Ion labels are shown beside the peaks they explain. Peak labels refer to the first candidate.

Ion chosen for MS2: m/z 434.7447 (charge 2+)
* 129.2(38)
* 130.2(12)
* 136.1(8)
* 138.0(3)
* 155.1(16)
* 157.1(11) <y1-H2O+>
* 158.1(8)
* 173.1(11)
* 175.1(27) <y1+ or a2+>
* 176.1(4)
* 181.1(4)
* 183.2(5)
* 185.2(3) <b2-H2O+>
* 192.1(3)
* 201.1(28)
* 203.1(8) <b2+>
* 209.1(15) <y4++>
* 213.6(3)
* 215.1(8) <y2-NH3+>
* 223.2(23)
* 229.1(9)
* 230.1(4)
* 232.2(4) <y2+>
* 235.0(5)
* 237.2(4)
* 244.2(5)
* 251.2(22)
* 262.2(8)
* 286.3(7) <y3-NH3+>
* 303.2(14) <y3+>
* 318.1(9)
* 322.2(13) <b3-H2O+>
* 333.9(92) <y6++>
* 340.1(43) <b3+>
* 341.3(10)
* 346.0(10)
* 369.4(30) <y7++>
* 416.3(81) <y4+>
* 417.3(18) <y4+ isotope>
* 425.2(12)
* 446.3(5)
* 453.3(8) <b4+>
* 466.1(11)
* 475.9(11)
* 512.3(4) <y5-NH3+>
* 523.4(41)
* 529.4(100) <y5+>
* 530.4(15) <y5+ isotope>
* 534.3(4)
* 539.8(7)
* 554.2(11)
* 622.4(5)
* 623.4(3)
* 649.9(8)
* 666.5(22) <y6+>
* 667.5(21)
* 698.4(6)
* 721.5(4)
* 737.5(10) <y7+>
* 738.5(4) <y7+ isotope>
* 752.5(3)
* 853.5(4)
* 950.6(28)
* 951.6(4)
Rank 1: MAHLLAGR - high
Calculated monoisotopic mass: 867.4749 Da
Mass error: -0.1 ppm
Intensity explained: 55%
Bond coverage: 6 of 7
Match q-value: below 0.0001
Observed mass: 867.475 Da
Residues the ladder does not order: G7-R8

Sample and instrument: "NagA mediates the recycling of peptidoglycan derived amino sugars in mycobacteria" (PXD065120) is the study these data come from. The sample comes from Mycolicibacterium smegmatis. For digestion, trypsin was used. The peptides were measured on Orbitrap Fusion. The fragment scans are low resolution (about ±0.5 m/z).